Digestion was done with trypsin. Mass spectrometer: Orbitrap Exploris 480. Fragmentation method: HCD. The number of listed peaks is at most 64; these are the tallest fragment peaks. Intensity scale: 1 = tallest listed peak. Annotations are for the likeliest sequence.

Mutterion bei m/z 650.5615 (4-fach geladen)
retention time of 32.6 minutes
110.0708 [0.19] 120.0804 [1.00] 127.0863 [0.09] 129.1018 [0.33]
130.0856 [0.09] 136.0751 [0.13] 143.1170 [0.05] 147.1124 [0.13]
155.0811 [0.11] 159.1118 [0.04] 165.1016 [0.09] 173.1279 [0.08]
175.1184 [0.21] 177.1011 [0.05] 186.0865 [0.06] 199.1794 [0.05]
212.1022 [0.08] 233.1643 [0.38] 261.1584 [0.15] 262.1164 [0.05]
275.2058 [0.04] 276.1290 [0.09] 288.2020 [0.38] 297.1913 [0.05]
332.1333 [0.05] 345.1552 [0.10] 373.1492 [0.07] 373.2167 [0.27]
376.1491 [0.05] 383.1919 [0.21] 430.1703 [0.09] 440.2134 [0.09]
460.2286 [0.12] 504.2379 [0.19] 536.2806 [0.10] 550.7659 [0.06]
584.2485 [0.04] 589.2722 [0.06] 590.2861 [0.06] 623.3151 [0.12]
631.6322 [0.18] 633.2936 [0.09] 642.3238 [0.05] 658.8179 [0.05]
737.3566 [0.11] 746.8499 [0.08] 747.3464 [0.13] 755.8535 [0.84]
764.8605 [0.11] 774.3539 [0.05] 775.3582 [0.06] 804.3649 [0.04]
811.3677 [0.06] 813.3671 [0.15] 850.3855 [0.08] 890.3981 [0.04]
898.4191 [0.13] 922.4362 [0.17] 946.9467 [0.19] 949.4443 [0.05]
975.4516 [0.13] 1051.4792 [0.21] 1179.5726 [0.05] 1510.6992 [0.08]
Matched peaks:
  175.12 y1
  373.22 y3
  536.28 y4
  623.32 y5
  737.36 y6
  922.44 y8
  1051.48 y9
  1179.57 y10
  590.29 y10++
  658.82 y11++
  1510.70 y13
  755.85 y13++
  504.24 y13+++
  813.37 y14++
  898.42 y16++
  946.95 y17++
  631.63 y17+++
  975.45 y18++
  261.16 b2
  775.36 b22+++
  746.85 y13-H2O++
  747.35 y13-NH3++
  804.36 y14-H2O++
  233.16 a2
  127.09 int(GP-CO)
  155.08 int(GP)
  186.09 int(QG)
  212.10 int(GPG)
  262.12 int(GGF)
  332.13 int(PD(-h2o)H)
  383.19 int(PGLD)
  460.23 int(PD(-h2o)HK)
  589.27 int(PD(-h2o)HKE)
  110.07 Imm-H
  120.08 Imm-F
  136.08 Imm-Y
Rank 1: IFQGGFGPGLDPD(-h2o)HKEGQNSYPTR, 0.85; alternatively anything else, 0.15
Mods: dehydration on D13; Monoisotopic mass: 2598.2251 Da; Error: -3.2 ppm; Intensity explained: 71%; Residues the ladder does not order: I1-F2, Q3-F6, G9-L10, P12-D13, G17-Q18